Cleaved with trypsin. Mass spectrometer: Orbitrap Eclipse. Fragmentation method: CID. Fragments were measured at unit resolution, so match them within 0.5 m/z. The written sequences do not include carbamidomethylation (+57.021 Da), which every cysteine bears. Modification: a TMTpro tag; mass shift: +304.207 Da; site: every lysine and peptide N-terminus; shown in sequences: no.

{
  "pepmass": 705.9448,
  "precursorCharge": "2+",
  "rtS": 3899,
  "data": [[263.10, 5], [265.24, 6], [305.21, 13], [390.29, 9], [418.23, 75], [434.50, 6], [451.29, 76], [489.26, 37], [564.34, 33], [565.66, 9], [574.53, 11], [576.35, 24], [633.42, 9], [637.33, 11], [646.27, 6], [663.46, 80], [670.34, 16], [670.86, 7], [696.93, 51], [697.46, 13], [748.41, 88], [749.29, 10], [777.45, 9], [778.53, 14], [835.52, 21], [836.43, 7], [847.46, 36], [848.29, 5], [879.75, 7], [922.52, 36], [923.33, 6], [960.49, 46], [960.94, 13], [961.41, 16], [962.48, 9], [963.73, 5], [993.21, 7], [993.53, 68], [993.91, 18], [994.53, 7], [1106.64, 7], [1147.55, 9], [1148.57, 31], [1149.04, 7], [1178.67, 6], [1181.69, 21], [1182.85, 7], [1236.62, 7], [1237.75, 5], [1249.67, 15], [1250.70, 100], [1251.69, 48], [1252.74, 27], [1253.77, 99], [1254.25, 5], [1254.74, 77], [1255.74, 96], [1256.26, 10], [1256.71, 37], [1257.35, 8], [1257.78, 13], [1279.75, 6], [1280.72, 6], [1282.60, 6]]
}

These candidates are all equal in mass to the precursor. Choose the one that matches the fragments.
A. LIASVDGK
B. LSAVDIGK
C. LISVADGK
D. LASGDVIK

Option: D; peptide: LASGDVIK.

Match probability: 0.99
Peak assignments: b5+ 748.41 | y3+ 663.46 | y1+ 451.29 | b1+ 418.23 | y7+ 993.53 | precursor-H2O++ 696.93 | b7+ 960.49 | b2+ 489.26 | y6+ 922.52 | b6+ 847.46 | y2+ 564.34 | b3+ 576.35 | y5+ 835.52 | y4+ 778.53 | b5+ isotope 749.29 | b4+ 633.42 | a1+ 390.29 | y5+ isotope 836.43 | y6+ isotope 923.33 | b6+ isotope 848.29